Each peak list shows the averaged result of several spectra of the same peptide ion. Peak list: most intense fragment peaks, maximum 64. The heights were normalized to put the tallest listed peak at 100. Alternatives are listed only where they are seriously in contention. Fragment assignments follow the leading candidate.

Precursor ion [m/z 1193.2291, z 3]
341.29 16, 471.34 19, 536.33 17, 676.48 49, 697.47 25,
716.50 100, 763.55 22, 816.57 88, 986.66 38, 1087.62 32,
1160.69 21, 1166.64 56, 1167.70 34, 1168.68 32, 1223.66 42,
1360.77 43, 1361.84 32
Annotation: 816.57: y7, 986.66: y9, 1087.62: y10, 1360.77: y12, 676.48: b7, 763.55: b8, 1166.64: b12, 1223.66: b13, 697.47: y6-18, 1167.70: b12 M+1, 1361.84: y12 M+1
Suggested sequence: HTAPGVLSM[+15.9949]ANAGPN[+0.9840]TN[+0.9840]GSQFFIC[+57.0215]TVATPWLDGK (25%) / HTAPGVLSM[+15.9949]ANAGPNTN[+0.9840]GSQ[+0.9840]FFIC[+57.0215]TVATPWLDGK (20%) / HTAPGVLSM[+15.9949]AN[+0.9840]AGPNTN[+0.9840]GSQFFIC[+57.0215]TVATPWLDGK (5%)

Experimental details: The biological material was derived from Zea mays. The experiment used HCD for fragmentation. Fragment masses are of low resolution, good to about 0.5 m/z.